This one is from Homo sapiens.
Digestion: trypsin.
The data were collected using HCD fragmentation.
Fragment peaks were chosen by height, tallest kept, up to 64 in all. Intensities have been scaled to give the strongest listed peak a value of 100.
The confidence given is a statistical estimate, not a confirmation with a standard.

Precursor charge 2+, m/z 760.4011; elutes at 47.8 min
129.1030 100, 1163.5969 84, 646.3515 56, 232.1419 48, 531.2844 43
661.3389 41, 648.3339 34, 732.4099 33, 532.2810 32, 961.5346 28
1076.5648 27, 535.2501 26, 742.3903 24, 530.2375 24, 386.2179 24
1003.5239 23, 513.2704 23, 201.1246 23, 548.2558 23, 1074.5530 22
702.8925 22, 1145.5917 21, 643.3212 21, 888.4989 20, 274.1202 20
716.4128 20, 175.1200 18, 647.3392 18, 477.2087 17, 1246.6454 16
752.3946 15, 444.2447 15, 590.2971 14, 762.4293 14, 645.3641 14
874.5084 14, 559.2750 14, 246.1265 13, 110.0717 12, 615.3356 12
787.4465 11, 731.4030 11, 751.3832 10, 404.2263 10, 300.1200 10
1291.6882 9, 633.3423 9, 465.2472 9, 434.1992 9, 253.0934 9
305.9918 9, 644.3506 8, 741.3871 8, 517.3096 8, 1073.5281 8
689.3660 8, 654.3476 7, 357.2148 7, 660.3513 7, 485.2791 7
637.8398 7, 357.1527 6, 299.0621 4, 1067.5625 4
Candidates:
#1 DIKSDSILLTSDGR (probable)
PTMs: none; Intensity explained: 41%; Backbone bonds with an ion: 11 of 13; Protein's organism: Homo sapiens; Neutral mass: 1518.788 Da; Residues whose order the peaks leave open: S11-D12
Ion assignments:
129.1030 100 unassigned, 1163.5969 84 y11, 646.3515 56 y12++, 232.1419 48 y2, 531.2844 43 a5
661.3389 41 unassigned, 648.3339 34 y6, 732.4099 33 unassigned, 532.2810 32 unassigned, 961.5346 28 y9
1076.5648 27 y10, 535.2501 26 y5, 742.3903 24 unassigned, 530.2375 24 unassigned, 386.2179 24 unassigned
1003.5239 23 unassigned, 513.2704 23 unassigned, 201.1246 23 a2, 548.2558 23 unassigned, 1074.5530 22 unassigned
702.8925 22 y13++, 1145.5917 21 y11-H2O, 643.3212 21 unassigned, 888.4989 20 unassigned, 274.1202 20 unassigned
716.4128 20 unassigned, 175.1200 18 y1, 647.3392 18 unassigned, 477.2087 17 unassigned, 1246.6454 16 unassigned
752.3946 15 unassigned, 444.2447 15 b4, 590.2971 14 unassigned, 762.4293 14 unassigned, 645.3641 14 unassigned
874.5084 14 y8, 559.2750 14 b5, 246.1265 13 unassigned, 110.0717 12 unassigned, 615.3356 12 unassigned
787.4465 11 unassigned, 731.4030 11 unassigned, 751.3832 10 unassigned, 404.2263 10 unassigned, 300.1200 10 unassigned
1291.6882 9 y12, 633.3423 9 unassigned, 465.2472 9 unassigned, 434.1992 9 y4, 253.0934 9 unassigned
305.9918 9 unassigned, 644.3506 8 unassigned, 741.3871 8 b7-H2O, 517.3096 8 unassigned, 1073.5281 8 unassigned
689.3660 8 unassigned, 654.3476 7 unassigned, 357.2148 7 b3, 660.3513 7 unassigned, 485.2791 7 unassigned
637.8398 7 y12-NH3++, 357.1527 6 unassigned, 299.0621 4 unassigned, 1067.5625 4 unassigned